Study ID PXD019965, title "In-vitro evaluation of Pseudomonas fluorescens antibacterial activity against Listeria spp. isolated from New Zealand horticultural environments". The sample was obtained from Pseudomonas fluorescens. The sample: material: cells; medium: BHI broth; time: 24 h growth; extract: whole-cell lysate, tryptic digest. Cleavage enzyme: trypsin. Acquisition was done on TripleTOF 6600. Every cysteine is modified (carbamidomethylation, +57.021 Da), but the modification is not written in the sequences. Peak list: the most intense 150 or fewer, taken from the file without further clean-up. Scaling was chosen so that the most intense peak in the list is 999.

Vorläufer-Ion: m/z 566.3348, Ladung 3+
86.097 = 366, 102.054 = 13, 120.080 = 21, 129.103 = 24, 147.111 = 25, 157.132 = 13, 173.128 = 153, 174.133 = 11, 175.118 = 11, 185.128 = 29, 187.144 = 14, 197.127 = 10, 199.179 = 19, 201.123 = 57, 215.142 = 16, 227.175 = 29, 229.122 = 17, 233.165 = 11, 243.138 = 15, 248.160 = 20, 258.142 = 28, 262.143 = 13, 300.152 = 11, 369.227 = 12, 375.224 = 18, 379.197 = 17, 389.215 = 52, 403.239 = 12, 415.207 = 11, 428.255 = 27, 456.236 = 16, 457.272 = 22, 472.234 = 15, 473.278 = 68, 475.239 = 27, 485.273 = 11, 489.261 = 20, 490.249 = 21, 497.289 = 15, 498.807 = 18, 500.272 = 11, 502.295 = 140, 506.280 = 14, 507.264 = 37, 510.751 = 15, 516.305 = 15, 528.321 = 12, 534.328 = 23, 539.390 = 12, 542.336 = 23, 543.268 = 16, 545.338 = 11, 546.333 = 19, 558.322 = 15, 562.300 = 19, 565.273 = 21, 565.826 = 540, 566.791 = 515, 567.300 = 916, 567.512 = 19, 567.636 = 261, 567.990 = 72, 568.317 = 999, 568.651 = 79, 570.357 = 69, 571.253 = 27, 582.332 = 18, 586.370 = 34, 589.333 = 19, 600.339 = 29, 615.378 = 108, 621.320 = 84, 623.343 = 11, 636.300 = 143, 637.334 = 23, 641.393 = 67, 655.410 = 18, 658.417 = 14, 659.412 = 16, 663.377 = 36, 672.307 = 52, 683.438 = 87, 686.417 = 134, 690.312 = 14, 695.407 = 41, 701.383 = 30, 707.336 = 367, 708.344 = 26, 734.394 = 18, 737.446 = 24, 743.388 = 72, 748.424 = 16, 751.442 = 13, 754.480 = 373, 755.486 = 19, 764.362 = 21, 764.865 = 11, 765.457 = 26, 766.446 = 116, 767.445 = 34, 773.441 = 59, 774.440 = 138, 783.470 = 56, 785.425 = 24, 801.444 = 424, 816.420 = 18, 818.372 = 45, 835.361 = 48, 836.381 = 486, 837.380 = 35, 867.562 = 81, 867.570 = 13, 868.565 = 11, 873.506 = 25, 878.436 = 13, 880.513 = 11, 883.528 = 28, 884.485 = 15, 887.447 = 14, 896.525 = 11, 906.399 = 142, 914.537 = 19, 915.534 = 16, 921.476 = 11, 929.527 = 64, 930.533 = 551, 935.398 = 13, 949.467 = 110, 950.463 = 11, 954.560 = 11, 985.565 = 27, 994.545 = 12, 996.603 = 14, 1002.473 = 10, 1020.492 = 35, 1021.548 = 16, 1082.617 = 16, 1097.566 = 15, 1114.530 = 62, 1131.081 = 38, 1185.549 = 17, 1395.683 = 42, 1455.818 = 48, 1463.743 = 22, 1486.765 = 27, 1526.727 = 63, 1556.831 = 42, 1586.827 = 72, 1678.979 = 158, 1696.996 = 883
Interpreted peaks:
147.111: y1
389.215: y3
502.295: y4
615.378: y5
686.417: y6
801.444: y7
914.537: y8
985.565: y9
783.470: b8
1082.617: b11
129.103: y1-H2O
258.142: y2-NH3
485.273: y4-NH3
243.138: y4-NH3(2+)
896.525: y8-H2O
695.407: b7-NH3
765.457: b8-H2O
766.446: b8-NH3
994.545: b10-NH3
497.289: b10-H2O(2+)
1696.996: p
86.097: imm L/I
767.445: b8-NH3+i
915.534: y8+i
Plausible peptides:
* QIGKTALAIDAIINQK (confidence 99%)
Modified residues: none
Monoisotopic mass: 1695.9883 Da
Error: -3.4 ppm
Bond coverage: 8 of 15
Protein match: ATP synthase subunit alpha (atpA, Q3K439)
Residues: 173-188
Measured neutral mass: 1695.983 Da
Residues the ladder does not order: Q1-L7, N14-Q15